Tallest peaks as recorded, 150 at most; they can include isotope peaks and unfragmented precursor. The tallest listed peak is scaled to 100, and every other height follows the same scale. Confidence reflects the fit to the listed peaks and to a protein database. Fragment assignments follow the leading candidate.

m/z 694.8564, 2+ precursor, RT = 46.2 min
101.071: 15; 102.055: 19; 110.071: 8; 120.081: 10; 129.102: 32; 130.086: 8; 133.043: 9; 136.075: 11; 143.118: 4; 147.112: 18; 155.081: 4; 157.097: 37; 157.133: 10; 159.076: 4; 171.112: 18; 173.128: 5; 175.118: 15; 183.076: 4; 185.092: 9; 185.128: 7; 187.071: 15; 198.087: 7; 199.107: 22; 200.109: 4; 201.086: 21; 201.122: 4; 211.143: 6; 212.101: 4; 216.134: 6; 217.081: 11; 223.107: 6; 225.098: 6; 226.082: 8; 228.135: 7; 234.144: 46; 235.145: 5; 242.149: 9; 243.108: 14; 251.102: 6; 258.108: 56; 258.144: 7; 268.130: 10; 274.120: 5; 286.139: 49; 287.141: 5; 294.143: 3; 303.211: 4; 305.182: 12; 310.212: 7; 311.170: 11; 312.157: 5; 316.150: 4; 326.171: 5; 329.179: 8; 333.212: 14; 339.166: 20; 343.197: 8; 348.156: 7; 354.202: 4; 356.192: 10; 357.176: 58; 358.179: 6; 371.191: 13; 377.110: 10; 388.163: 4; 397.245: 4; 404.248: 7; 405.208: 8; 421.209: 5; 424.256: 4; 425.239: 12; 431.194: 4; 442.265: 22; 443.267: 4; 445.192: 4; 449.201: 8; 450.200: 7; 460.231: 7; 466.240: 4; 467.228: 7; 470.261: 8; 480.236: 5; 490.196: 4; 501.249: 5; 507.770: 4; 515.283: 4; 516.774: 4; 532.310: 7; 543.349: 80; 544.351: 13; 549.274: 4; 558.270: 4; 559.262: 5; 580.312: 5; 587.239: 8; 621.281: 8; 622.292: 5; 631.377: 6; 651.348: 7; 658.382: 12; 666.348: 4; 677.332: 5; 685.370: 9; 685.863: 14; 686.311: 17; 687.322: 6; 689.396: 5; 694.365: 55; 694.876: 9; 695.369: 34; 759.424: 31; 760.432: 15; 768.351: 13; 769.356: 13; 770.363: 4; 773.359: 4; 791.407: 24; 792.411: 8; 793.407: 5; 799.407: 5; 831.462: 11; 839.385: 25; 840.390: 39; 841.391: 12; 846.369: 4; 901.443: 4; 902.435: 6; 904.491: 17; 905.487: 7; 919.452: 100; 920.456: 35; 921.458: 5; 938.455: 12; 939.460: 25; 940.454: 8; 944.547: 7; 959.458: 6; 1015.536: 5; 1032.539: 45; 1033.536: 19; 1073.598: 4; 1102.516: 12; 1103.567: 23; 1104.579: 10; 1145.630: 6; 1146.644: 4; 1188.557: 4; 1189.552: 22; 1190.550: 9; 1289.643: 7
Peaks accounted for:
919.452 y(8)
543.349 y(5)
357.176 b(4)
258.108 int(GEA)
286.139 b(3)
234.144 y(2)
1032.539 y(9)
157.097 b(2)
920.456 y(8) M+1
129.102 a(2)
759.424 y(7)
1103.567 y(10)
442.265 a(5)
201.086 int(EA)
339.166 b(4)-18
102.055 imm. E
1033.536 y(9) M+1
147.112 y(1)
760.432 y(7) M+1
187.071 int(GE)
333.212 y(3)
371.191 int(GEAI)
544.351 y(5) M+1
425.239 int(DPLV)
217.081 int(TD)
157.133 int(AI-28)
268.130 b(3)-18
1104.579 y(10) M+1
377.110 int(C[Carbamidomethyl]TD)
133.043 imm. C(cam)
329.179 a(4)
470.261 b(5)
130.086 y(1)-17
258.144 a(3)
1289.643 y(12)
310.212 int(PLV)
185.128 int(AI)
460.231 y(8)^2
211.143 int(PL)
358.179 b(4) M+1
216.134 y(2)-18
235.145 y(2) M+1
326.171 int(DPL)
287.141 b(3) M+1
274.120 int(IC[Carbamidomethyl])
921.458 y(8) M+2
901.443 y(8)-18
183.076 int(EA-18)
397.245 int(PLVS)
516.774 y(9)^2
846.369 b(8)
490.196 int(IC[Carbamidomethyl]TD)
443.267 a(5) M+1
159.076 int(GE-28)
507.770 y(9)-18^2
Suggested sequence: VGEAIC[Carbamidomethyl]TDPLVSK
Posterior probability: 99%
Alternatives: none found
PTMs: carbamidomethylation on C6; Theoretical neutral mass: 1387.7017 Da; Source protein: Succinate-semialdehyde dehydrogenase, mitochondrial (ALDH5A1, P51649); Residues: 267-279; Peptide ends: one end was not made by the enzyme; Order not shown by the fragments: T7-D8, P9-L10

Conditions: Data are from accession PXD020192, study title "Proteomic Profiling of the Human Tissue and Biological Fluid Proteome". The sample is from Homo sapiens. Pulverized frozen autopsy tissue extracted with 0.2% RapiGest in ammonium bicarbonate, pooled by tissue type, reduced with DTT, alkylated with iodoacetamide, trypsin digested; label-free LC-MS/MS on Q Exactive HF-X. The sample: material: medulla oblongata; clinical group: normal. The sample was digested using trypsin. The spectra were recorded with HCD fragmentation.